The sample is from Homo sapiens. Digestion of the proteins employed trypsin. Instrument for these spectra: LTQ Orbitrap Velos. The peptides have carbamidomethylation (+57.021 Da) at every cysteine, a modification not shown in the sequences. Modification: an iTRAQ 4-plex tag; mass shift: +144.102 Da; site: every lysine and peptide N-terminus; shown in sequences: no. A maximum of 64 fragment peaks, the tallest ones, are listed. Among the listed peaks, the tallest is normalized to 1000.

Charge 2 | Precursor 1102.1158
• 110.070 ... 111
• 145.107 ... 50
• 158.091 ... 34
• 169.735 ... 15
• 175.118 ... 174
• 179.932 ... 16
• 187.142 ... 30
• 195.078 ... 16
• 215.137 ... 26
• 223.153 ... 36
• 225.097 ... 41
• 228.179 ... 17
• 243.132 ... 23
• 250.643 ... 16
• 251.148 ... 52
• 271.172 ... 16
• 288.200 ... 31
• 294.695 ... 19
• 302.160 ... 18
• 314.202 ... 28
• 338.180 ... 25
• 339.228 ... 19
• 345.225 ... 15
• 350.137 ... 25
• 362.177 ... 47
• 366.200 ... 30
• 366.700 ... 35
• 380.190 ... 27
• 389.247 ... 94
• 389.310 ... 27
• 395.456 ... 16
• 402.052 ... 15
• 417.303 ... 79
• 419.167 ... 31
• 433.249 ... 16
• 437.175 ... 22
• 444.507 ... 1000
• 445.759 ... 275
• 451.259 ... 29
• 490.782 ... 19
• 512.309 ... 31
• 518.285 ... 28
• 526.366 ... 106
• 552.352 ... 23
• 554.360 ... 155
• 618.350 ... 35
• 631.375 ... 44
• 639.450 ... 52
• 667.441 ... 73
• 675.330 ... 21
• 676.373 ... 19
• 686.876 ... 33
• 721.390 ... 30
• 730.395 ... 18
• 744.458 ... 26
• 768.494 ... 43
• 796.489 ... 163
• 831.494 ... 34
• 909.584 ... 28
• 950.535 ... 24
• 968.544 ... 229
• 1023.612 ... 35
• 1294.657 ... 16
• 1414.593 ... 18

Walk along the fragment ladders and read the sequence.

The precursor sits at m/z 1102.1158 with charge 2+, so the neutral mass is 2202.217 Da.

The y-ion series, read from the C-terminus, with a start of 19.018 (water plus a proton):
y1 175.118: +156.100 = R
y2 288.200: +113.082 = L/I
y3 389.247: +101.047 = T
y4 518.285: +129.038 = E
y5 631.375: +113.090 = L/I
y6 744.458: +113.083 = L/I
y7 831.494: +87.036 = S
y8 968.544: +137.050 = H
y(n) 1294.657: +326.113 = tentatively Y + Y
Step from the final y ion to the whole peptide (MH+): 908.57 = an unread stretch

The b series is read from the N-terminus and starts from a proton (1.007):
b1 417.303: +416.296 = K(+144.10) with the terminal +144.10
b2 554.360: +137.057 = H
b3 667.441: +113.081 = L/I
b4 796.489: +129.048 = E
b5 909.584: +113.095 = L/I
b6 1023.612: +114.028 = N

The complement of y 968.544 lies 212.08 from b 1023.612: a gap that could be D + P

What the steps support is KHLELN[212.08 Da]HSLLETLR; they leave the rest open. L = Leu or Ile.

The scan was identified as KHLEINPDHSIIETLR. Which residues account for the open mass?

212.08 Da is PD, whose residues add up to 212.080.
Whole peptide: calculated 2202.236 Da, measured 2202.217.

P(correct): 90%
Assigned peaks: 110.070 [imm. H] | 145.107 [intact tag] | 158.091 [y1-NH3] | 175.118 [y1] | 187.142 [int TL-CO] | 215.137 [int TL] | 223.153 [int HL-CO] | 225.097 [int HS] | 243.132 [int LE] | 251.148 [int HL] | 271.172 [y2-NH3] | 288.200 [y2] | 338.180 [int HSI] | 362.177 [int HLE-H2O] | 380.190 [int HLE] | 389.247 [y3] | 389.310 [a1] | 417.303 [b1] | 437.175 [int PDHS] | 518.285 [y4] | 526.366 [a2] | 554.360 [b2] | 618.350 [b8^2+] | 631.375 [y5] | 639.450 [a3] | 667.441 [b3] | 686.876 [b9^2+] | 721.390 [b10-H2O^2+] | 730.395 [b10^2+] | 744.458 [y6] | 768.494 [a4] | 796.489 [b4] | 831.494 [y7] | 909.584 [b5] | 950.535 [y8-H2O] | 968.544 [y8] | 1023.612 [b6] | 1294.657 [y11]